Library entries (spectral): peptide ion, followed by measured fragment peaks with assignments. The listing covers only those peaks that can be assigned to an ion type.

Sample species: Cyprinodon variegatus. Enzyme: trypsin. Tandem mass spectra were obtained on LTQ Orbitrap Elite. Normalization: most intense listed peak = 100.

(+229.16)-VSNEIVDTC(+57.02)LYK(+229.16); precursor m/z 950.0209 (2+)
230.170	100	cleaved tag
301.244	24	a1
329.238	19	b1
331.125	9	SNE internal
376.276	23	y1
416.270	10	b2
502.322	8	a3
530.314	11	b3
539.341	17	y2
631.361	17	a4
652.424	6	y3
659.355	36	b4
744.442	9	a5
772.439	26	b5
812.452	5	y4
871.507	6	b6
913.497	12	y5
986.531	17	b7
1127.592	8	y7
1899.026	16	parent
Match probability: 99%

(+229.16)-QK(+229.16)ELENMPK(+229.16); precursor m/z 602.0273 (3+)
230.170	100	cleaved tag
330.234	9	a1
358.229	11	b1
376.276	22	y1
473.328	63	y2
479.309	13	b4²⁺
604.367	8	y3
666.372	6	b7²⁺
718.410	7	y4
844.524	36	b3
1086.655	33	b5
1200.692	52	b6
1804.058	49	parent
Match probability: 99%

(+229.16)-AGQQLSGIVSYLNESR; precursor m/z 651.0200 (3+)
101.070	10	Q immonium
136.076	28	Y immonium
143.118	10	GI-CO internal
158.093	8	y1-NH3
171.113	4	GI internal
175.119	19	y1
187.108	4	VS internal
223.108	19	SY-CO internal
228.134	7	LN internal
230.170	16	cleaved tag
244.093	9	NE internal
245.124	11	y2-NH3
251.103	13	SY internal
262.151	28	y2
273.213	4	a1
301.207	14	b1
358.229	35	b2
364.186	3	SYL internal
391.195	7	y3
458.293	40	a3
486.287	91	b3
488.211	6	y4-NH3
505.236	17	y4
586.350	29	a4
614.346	100	b4
618.321	27	y5
699.434	11	a5
727.429	17	b5
781.386	26	y6
786.467	4	a6
814.461	27	b6
843.485	5	a7
853.472	9	b7-H2O
854.465	6	b7-NH3
868.415	61	y7
871.484	69	b7
956.571	9	a8
967.484	45	y8
984.568	10	b8
1137.591	15	y10
1224.618	20	y11
Match probability: 99%

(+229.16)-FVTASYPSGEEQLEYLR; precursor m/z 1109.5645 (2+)
175.119	32	y1
230.170	100	cleaved tag
349.244	31	a1
371.157	16	PSGE internal
377.239	60	b1
451.268	16	y3
476.308	23	b2
577.355	26	b3
648.393	18	b4
735.423	30	b5
898.481	21	b6
1320.636	30	y11
Match probability: 99%

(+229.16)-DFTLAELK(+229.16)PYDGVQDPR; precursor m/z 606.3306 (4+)
102.055	6	E immonium
175.119	22	y1
230.170	51	cleaved tag
255.144	8	y2-NH3
272.171	100	y2
345.196	14	b1
471.347	7	LK(+229.16) internal
492.266	21	b2
565.318	7	a3
575.302	10	b3-H2O
593.313	41	b3
600.388	9	ELK(+229.16) internal
678.402	9	a4
706.400	23	b4
777.431	13	b5
786.374	7	y7
906.472	15	b6
1019.554	9	b7
1046.485	11	y9
Match probability: 99%